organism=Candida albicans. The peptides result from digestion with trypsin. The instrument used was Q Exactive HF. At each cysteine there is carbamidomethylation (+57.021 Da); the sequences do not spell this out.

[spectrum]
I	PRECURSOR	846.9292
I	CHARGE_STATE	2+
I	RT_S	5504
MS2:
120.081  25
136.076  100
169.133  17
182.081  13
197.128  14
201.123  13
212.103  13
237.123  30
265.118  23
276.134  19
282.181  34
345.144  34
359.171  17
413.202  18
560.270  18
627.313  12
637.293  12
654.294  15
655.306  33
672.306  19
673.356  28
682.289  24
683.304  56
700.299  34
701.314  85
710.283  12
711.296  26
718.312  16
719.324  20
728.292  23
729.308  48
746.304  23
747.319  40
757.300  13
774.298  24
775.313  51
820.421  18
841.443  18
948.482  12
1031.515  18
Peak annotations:
- y1 +Y, 182.08
- y2 +Y, 345.14
- b2 +IS, 201.12
- b3-18, 282.18
- b8-18, 841.44
- internal PVSE, 413.20
- internal PVSEF, 560.27
- internal PVSEFL, 673.36
- immonium F, 120.08
- immonium Y, 136.08
Best hit: ISVPVSEFLFQTYY
Est. probability: 60%
Precursor neutral mass: 1691.844 Da